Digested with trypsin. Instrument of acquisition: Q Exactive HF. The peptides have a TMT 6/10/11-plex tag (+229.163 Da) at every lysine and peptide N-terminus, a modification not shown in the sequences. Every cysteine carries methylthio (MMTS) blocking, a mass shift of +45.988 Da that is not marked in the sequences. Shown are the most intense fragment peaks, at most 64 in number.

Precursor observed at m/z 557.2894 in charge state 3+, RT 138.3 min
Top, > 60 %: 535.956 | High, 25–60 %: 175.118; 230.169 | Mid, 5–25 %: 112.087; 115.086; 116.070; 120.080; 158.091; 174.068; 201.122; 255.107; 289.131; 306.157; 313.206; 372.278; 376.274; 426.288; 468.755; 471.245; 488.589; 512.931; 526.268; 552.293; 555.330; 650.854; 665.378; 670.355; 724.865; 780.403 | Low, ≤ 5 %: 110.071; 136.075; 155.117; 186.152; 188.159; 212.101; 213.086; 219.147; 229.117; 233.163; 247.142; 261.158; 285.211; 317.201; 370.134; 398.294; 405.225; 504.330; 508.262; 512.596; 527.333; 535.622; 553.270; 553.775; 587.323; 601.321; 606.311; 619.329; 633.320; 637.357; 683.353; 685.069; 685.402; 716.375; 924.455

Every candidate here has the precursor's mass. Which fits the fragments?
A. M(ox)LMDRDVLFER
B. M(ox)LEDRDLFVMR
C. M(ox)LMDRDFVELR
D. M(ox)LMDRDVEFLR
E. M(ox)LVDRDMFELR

Candidate B, M(ox)LEDRDLFVMR.

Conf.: confident, 99%
Ion assignments: immonium R-NH3 at 112.09, immonium F at 120.08, y1-NH3 at 158.09, y1 at 175.12, intact tag at 230.17, y2-NH3 at 289.13, y2 at 306.16, y3 at 405.23, b2-CH4SO at 426.29, y7(2+) at 468.76, y8(2+) at 526.27, prec-CH4SO(3+) at 535.96, y4 at 552.29, b3-CH4SO at 555.33, b3-H2O at 601.32, b3 at 619.33, b8(2+) at 633.32, y5 at 665.38, b4-CH4SO at 670.36, y6 at 780.40